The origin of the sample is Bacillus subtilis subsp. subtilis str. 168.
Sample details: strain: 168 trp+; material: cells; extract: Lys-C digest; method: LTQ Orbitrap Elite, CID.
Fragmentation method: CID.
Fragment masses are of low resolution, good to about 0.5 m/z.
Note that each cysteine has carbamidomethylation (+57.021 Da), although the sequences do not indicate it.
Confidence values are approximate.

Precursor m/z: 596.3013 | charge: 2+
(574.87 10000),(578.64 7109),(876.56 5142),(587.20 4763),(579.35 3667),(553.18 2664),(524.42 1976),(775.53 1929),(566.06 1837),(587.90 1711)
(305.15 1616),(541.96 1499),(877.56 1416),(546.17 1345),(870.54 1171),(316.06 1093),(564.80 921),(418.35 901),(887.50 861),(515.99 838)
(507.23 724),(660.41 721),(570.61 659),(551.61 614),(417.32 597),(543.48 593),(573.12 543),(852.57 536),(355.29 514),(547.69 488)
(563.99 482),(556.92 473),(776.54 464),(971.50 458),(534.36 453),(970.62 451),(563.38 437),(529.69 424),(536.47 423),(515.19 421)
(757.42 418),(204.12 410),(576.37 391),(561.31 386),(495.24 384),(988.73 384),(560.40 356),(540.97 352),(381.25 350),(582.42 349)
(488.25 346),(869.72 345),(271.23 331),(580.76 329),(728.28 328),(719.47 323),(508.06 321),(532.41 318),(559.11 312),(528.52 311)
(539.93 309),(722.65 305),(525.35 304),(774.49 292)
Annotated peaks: no ion series assigned
Peptide call: no peptide assigned
Neutral mass: 1190.588 Da